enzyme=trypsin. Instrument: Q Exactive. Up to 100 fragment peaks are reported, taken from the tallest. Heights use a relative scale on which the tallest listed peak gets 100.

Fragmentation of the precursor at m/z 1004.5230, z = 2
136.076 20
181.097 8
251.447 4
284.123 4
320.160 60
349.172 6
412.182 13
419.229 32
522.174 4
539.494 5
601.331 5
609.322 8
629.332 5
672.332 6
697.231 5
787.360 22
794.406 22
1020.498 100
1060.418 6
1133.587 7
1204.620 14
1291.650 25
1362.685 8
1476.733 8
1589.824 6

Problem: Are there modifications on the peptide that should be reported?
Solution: Nope.

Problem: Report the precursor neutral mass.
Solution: Using (m/z − 1.00728) × 2, the mass is 2007.031 Da.

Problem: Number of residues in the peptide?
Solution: The peptide has 18 residues.

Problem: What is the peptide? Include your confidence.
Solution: YRVLNASAIPEGQFIDSK
Certainty: 90%

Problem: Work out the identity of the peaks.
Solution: 1020.50 y9; 1291.65 y12; 794.41 y7; 136.08 imm(Y); 1204.62 y11; 412.18 PEGQ internal; 1476.73 y14; 609.32 y5; 1362.69 y13; 1133.59 y10; 349.17 y3; 1589.82 y15; 672.33 PEGQFI internal; 629.33 b5-17; 284.12 PEG internal